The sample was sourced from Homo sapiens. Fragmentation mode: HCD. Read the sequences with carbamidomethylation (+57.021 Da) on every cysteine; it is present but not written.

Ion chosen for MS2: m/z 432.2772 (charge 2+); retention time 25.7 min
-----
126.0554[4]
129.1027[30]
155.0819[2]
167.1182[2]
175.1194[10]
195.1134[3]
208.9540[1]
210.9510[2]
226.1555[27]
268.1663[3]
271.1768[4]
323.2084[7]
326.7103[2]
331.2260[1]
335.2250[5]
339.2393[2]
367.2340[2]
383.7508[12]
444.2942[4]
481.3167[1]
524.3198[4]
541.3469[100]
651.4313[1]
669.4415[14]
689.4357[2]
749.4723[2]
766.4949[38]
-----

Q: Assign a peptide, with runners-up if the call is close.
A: PPKPGLVR [0.99]

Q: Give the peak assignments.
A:
mz,ion
155.0819,int. PG
167.1182,a2
175.1194,y1
195.1134,b2
226.1555,int. PK
268.1663,int. PGL
271.1768,y5++
323.2084,b3
326.7103,y6-NH3++
335.2250,y6++
367.2340,int. PGLV
383.7508,y7++
444.2942,y4
524.3198,y5-NH3
541.3469,y5
669.4415,y6
689.4357,b7
749.4723,y7-NH3
766.4949,y7

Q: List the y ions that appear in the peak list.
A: y1, y4, y5, y6 and y7.